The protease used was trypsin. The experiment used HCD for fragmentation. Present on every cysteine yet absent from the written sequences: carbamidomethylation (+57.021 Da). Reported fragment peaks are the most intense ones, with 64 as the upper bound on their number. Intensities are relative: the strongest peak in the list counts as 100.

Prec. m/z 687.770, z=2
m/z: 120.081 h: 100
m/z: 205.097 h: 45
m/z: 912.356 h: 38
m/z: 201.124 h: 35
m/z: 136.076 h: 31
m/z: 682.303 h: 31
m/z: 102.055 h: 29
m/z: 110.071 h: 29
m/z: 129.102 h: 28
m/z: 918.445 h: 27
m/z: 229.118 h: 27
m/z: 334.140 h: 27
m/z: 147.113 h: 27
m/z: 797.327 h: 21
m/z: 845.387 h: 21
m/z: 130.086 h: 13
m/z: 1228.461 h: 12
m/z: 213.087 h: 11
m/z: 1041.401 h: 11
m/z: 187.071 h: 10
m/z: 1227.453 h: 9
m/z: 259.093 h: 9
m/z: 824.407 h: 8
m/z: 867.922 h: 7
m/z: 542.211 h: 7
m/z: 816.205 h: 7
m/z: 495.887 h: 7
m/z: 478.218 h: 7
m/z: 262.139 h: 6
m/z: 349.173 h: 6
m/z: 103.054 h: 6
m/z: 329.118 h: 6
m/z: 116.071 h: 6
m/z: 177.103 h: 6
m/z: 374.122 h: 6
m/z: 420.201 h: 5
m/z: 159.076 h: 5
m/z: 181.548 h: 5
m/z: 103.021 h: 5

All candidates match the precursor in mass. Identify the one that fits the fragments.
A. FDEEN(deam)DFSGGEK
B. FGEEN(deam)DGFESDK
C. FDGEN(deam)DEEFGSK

B (FGEEN(deam)DGFESDK). b and y ions matched in the spectrum: 2 for A, 11 for B and 2 for C.

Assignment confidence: confident
Peaks accounted for:
102.055,Imm-E
120.081,Imm-F
129.102,y1-H2O
130.086,y1-NH3
147.113,y1
159.076,int. GE-CO
177.103,a2
187.071,int. GE
205.097,b2
259.093,int. EE
262.139,y2
334.140,b3
349.173,y3
374.122,int. EEN(deam)
478.218,y4
682.303,y6
797.327,y7
912.356,y8
1041.401,y9
1227.453,y11
1228.461,y11 13C